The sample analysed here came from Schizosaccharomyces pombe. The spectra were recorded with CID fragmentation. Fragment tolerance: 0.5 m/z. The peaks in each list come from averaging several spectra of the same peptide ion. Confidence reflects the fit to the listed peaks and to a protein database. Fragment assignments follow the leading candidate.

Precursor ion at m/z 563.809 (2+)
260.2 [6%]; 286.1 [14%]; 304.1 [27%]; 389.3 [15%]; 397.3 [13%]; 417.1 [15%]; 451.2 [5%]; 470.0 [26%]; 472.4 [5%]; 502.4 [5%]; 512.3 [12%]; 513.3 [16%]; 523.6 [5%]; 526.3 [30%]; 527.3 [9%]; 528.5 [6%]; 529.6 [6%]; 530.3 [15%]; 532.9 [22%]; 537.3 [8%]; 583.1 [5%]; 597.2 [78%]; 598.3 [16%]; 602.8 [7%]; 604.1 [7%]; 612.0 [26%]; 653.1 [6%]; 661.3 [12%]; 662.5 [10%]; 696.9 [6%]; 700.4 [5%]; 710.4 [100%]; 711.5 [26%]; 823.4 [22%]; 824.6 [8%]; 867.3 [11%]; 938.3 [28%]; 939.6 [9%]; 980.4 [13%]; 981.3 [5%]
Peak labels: y2 260.2, y3 397.3, y4 526.3, y5 597.2, y6 710.4, y7 823.4, y8 938.3, y8^2 470.0, y9^2 513.3, b3 304.1, b4 417.1, b5 530.3, b8 867.3, b9 980.4, b3-H2O 286.1, b5-H2O 512.3, b6-H2O 583.1, y4 M+1 527.3, y5 M+1 598.3, y6 M+1 711.5, y7 M+1 824.6, b9 M+1 981.3
ID: TSDILAEHLK - high
Elemental formula: C49H83N13O17
Calculated monoisotopic mass: 1125.6030 Da
Matched intensity: 75%
Bonds covered: 9 of 9
Source protein: Hexokinase-1 (hxk1, Q09756)
Protein positions: 474-483
Species: Schizosaccharomyces pombe
Residues whose order the peaks leave open: none